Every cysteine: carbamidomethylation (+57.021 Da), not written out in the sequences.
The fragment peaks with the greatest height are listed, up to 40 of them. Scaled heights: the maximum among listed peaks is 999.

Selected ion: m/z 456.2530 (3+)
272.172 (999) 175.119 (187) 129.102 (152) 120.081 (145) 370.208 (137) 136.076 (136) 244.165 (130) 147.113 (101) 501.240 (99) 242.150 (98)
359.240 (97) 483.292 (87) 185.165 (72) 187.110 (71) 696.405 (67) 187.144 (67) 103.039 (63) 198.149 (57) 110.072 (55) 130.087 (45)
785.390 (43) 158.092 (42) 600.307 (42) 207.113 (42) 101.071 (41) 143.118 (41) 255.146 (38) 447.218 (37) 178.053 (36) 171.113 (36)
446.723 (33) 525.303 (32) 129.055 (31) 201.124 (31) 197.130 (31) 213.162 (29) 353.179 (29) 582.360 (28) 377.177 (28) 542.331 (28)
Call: IQQLVNAVNDPR - 0.99
Mods: none
Elemental formula: C58H99N19O19
Theoretical neutral mass: 1365.7365 Da
Explained intensity: 57%
Cleavages seen: 9 of 11
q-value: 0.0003
Organism: Saccharomyces cerevisiae
Observed mass: 1365.737 Da
Ion assignments: 101.071 -> immonium Q | 143.118 -> int(AV-28) | 158.092 -> y1-17 | 171.113 -> int(AV) | 175.119 -> y1 | 242.150 -> b2 | 255.146 -> y2-17 | 272.172 -> y2 | 353.179 -> b3-17 | 370.208 -> b3 | 483.292 -> b4 | 501.240 -> y4 | 582.360 -> b5 | 600.307 -> y5 | 696.405 -> b6 | 785.390 -> y7

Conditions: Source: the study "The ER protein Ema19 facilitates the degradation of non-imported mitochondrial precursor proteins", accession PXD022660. The study covers Chlamydomonas reinhardtii and Saccharomyces cerevisiae. Conditions of this sample: material: cell lysate; medium: full medium with 2% glucose; extract: GFP-Trap co-immunoprecipitation, on-bead tryptic digest. The protease here was trypsin. Instrument = Q Exactive HF. Multiply charged fragments may be listed at their singly charged m/z, since the data were charge-deconvoluted.